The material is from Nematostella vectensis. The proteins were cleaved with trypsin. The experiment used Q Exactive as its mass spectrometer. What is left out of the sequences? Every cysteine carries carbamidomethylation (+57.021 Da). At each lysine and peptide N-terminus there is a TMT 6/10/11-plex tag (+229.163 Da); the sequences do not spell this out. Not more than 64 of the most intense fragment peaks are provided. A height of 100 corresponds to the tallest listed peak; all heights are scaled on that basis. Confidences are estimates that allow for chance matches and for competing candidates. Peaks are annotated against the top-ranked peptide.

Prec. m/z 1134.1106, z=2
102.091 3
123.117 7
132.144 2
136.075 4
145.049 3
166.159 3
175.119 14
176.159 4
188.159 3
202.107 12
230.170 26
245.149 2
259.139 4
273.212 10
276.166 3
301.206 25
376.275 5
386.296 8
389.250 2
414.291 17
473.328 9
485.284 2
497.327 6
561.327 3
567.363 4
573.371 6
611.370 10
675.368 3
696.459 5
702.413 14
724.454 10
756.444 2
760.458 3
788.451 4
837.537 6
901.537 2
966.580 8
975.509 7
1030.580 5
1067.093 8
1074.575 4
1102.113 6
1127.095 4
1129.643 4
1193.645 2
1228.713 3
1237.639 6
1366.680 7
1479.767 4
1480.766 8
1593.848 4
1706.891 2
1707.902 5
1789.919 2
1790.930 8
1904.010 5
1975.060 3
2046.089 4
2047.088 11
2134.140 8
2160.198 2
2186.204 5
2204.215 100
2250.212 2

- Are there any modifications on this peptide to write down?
  Yes. The peptide carries the following: oxidation on M3.

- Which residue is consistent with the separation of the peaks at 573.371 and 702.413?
  The two peaks differ by 129.042; this matches glutamate (E), residue mass 129.043.

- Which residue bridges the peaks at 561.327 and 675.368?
  Difference 114.041, in line with asparagine (N) (residue mass 114.043).

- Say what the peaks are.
  * 175.12 = y1
* 276.17 = y2
* 389.25 = y3
* 573.37 = y5
* 702.41 = y6
* 975.51 = y9
* 1074.58 = y10
* 1237.64 = y11
* 1366.68 = y12
* 1479.77 = y13
* 1706.89 = y15
* 301.21 = b1
* 414.29 = b2
* 561.33 = b3
* 675.37 = b4
* 788.45 = b5
* 901.54 = b6
* 1030.58 = b7
* 1193.65 = b8
* 259.14 = y2-NH3
* 497.33 = b3-CH4SO
* 611.37 = b4-CH4SO
* 724.45 = b5-CH4SO
* 837.54 = b6-CH4SO
* 966.58 = b7-CH4SO
* 1129.64 = b8-CH4SO
* 1228.71 = b9-CH4SO
* 1789.92 = b14-H2O
* 273.21 = a1
* 386.30 = a2
* 760.46 = a5
* 1102.11 = p-CH4SO 2+
* 136.08 = imm. Y
* 230.17 = whole tag

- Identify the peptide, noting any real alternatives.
  ALM[Oxidation]NLIEYVGTDEIALTR
Match confidence: 99%

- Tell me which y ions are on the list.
  y1, y2, y3, y5, y6, y9, y10, y11, y12, y13 and y15.

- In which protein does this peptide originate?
  Importin N-terminal domain-containing protein (NEMVEDRAFT_v1g248390, A7T0R7), residues 182 to 199.